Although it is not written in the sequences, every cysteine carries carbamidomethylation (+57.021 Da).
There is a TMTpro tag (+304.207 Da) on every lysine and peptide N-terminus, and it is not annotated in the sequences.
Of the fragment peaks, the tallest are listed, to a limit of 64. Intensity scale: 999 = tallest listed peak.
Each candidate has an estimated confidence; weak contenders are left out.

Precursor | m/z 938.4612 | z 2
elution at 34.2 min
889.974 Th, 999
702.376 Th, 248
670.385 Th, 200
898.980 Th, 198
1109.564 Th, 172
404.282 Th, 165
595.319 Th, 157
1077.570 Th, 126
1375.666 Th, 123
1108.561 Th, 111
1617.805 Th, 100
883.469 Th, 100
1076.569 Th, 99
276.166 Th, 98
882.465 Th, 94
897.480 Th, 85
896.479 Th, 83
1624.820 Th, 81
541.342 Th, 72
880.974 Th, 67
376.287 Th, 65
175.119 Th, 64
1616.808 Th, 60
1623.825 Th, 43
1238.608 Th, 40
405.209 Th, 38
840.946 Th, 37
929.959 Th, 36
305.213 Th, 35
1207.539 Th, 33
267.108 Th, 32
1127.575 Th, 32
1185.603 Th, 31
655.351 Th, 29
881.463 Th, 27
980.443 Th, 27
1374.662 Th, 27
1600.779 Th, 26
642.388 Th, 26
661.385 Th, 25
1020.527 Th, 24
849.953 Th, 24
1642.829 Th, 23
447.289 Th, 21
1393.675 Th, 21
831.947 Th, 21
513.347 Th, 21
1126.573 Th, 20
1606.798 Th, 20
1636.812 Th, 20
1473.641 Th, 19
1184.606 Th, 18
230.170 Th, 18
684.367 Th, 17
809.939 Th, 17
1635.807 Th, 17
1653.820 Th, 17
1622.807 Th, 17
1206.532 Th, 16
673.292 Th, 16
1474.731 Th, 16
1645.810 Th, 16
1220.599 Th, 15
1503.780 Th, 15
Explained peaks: 175.12 [y1], 276.17 [y2], 405.21 [y3], 702.38 [y6], 980.44 [y8], 1206.53 [y10], 404.28 [b1], 541.34 [b2], 670.39 [b3], 896.48 [b5], 684.37 [y6-H2O], 882.47 [y8-H3PO4], 1108.56 [y10-H3PO4], 1374.66 [y12-H3PO4], 1076.57 [b7-H3PO4], 376.29 [a1], 513.35 [a2], 642.39 [a3], 305.21 [intact tag], 883.47 [y8-H3PO4 13C], 897.48 [b5 13C], 1077.57 [b7-H3PO4 13C]
Possible peptides: {"VHEPEPT[Phospho]PTVETR": "99%"}
Chemical formula: C72[13C]7H128N19[15N]2O29P | Calculated mass: 1874.9100 Da | Share of listed intensity explained: 40% | Bonds covered: 8 of 12 | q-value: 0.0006 | Protein: Monocarboxylate transporter 8 (SLC16A2, P36021) | Residues the ladder does not order: P4-E5, P6-T7, P8-V10

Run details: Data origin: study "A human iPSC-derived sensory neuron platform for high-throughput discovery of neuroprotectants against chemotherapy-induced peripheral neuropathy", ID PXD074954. This one is from Homo sapiens. Sample conditions: run type: fraction series; extract: Fe-NTA phosphopeptide enrichment; fraction: 7. Cleaved with trypsin. Acquisition details: instrument Orbitrap Ascend, fragmentation HCD.